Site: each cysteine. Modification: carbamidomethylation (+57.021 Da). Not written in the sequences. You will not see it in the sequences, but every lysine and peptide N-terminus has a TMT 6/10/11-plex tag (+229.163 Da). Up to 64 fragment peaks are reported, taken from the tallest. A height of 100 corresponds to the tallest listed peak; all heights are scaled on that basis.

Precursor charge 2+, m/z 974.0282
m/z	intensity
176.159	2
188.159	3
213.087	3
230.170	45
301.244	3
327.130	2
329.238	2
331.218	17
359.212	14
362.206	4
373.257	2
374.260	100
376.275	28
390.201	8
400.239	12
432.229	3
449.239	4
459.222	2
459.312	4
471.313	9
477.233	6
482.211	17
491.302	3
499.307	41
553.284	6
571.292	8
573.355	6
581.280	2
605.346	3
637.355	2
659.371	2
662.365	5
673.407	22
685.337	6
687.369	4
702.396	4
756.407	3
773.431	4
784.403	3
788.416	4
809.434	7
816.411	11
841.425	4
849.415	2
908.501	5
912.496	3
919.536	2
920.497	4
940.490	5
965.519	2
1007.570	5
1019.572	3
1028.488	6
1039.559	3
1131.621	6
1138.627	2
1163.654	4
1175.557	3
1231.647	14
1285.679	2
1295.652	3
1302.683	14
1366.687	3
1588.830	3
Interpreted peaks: {"y1 +K": 376.275, "y2 +D": 491.302, "y3 +N": 605.346, "y4 +G": 662.365, "y5 +F": 809.434, "y6 +V": 908.501, "y7 +V": 1007.570, "y9 +GV": 1163.654, "b1 +E": 359.212, "b3 +PD": 571.292, "b4 +N": 685.337, "b5 +V": 784.403, "b6 +G": 841.425, "b7 +V": 940.490, "b8 +V": 1039.559, "b9 +V": 1138.627, "b3-H2O": 553.284, "a1": 331.218, "a5": 756.407, "a7": 912.496, "parent-NH3 2+": 965.519, "int PDN": 327.130, "tag ion": 230.170}
Putative peptide: EPDNVGVVVFGNDK
Posterior probability: 0.99
Close rivals: none found
Mods: only the fixed ones
Elemental formula: C81[13C]8H141N19[15N]2O27
Monoisotopic mass: 1946.0515 Da
Error: -4.9 ppm
Matched intensity: 34%
Cleavages seen: 12 of 13
Termini: one end was not made by the enzyme
Stretches of unproven order: P2-D3

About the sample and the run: Species in the dataset: Homo sapiens and Mus musculus. Experimental condition: method: TMT isobaric labelling, high pH reversed-phase fractionation, nanoLC-MS/MS DDA; fraction: fraction 10. The sample was digested using trypsin. Tandem mass spectra were obtained by HCD.